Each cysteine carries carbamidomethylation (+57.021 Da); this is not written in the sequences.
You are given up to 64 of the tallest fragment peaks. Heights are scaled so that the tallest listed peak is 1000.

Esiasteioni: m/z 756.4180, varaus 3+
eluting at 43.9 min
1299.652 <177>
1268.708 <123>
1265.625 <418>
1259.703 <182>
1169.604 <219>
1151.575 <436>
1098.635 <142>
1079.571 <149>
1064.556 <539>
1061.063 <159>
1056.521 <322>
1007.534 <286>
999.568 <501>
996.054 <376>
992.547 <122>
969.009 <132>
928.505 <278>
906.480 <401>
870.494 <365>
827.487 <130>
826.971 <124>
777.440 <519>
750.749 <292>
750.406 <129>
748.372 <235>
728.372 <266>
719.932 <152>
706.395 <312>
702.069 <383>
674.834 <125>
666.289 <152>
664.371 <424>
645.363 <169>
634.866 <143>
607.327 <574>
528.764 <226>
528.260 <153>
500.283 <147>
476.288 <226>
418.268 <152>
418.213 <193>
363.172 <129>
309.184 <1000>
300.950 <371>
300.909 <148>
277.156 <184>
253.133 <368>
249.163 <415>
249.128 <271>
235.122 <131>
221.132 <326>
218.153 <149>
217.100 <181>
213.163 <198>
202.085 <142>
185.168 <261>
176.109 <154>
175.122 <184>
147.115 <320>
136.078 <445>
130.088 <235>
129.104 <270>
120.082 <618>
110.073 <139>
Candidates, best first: {"YLGGHSDVVAGLVATNRPEIAK": 0.98}
Calculated mass: 2266.2070 Da
Intensity explained: 42%
Cleavages seen: 14 of 21
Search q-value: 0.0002
Protein match: Cystathionine beta-lyase (CKN69_02740, A0A7Z8CZS8)
Position in protein: 196-217
Observed mass: 2266.232 Da
Annotated peaks:
y1 147.115
y2 218.153
y7 827.487
y8 928.505
y9 999.568
y9²⁺ 500.283
y10 1098.635
y12 1268.708
y12²⁺ 634.866
y14²⁺ 719.932
y16²⁺ 826.971
y17²⁺ 870.494
y19³⁺ 645.363
y20²⁺ 996.054
y20³⁺ 664.371
b2 277.156
b5 528.260
b11 1056.521
b11²⁺ 528.764
b12 1169.604
b19²⁺ 969.009
b21²⁺ 1061.063
y1-H2O 129.104
y1-NH3 130.088
b12-H2O 1151.575
a2 249.163
precursor-H2O³⁺ 750.406
precursor-NH3³⁺ 750.749
imm. H 110.073
imm. Y 136.078
Looks chimeric with: FTNSGTEAVMSTIR, 2+, precursor 757.38. Ions: y1 175.122, b3 363.172, y4 476.288, y5 607.327, y6 706.395, y7 777.440, y8 906.480, y9 1007.534, y10 1064.556, y12 1265.625

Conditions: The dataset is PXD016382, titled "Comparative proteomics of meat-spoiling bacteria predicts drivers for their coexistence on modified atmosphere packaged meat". The digestion used trypsin. Spectra from Q Exactive HF-X, fragmentation method HCD.